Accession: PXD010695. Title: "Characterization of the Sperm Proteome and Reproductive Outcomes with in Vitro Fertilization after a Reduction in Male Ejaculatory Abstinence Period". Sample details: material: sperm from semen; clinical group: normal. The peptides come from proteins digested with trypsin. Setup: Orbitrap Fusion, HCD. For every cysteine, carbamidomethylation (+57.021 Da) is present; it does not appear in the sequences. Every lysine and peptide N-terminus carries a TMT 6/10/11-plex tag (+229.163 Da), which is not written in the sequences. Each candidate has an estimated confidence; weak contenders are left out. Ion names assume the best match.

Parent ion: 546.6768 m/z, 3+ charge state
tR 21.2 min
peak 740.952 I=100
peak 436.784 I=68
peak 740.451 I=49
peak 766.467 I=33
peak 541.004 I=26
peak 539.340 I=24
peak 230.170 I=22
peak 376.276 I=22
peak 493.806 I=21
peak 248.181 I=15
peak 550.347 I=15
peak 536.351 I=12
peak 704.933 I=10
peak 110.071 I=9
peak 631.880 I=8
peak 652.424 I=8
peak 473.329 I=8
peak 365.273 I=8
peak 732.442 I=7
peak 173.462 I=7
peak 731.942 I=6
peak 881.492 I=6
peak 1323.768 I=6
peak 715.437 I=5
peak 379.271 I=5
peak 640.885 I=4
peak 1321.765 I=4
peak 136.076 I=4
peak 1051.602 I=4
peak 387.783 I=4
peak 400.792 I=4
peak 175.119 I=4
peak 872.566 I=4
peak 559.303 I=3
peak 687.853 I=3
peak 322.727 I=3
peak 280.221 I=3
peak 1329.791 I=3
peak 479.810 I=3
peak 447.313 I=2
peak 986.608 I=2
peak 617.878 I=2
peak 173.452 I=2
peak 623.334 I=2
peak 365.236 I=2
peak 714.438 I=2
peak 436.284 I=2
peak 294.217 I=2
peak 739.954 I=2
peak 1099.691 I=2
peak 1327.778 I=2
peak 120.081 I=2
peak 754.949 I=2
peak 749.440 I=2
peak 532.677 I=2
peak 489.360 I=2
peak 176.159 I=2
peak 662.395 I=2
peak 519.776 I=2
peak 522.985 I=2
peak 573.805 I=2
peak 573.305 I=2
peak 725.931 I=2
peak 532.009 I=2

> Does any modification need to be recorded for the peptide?
None.

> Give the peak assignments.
[(376.28, "y1 +K"), (539.34, "y2 +Y"), (652.42, "y3 +L"), (766.47, "y4 +N"), (881.49, "y5 +D"), (1051.60, "y7 +GL"), (294.22, "b1^2 +K"), (322.73, "b2^2 +G"), (379.27, "b3^2 +L"), (872.57, "b4 +D"), (436.78, "b4^2"), (986.61, "b5 +N"), (493.81, "b5^2"), (1099.69, "b6 +L"), (550.35, "b6^2"), (631.88, "b7^2 +Y"), (749.44, "y4-17"), (541.00, "precursor-17^3"), (136.08, "imm(Y)"), (230.17, "whole tag")]

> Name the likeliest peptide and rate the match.
KGLDNLYK
Match confidence: confident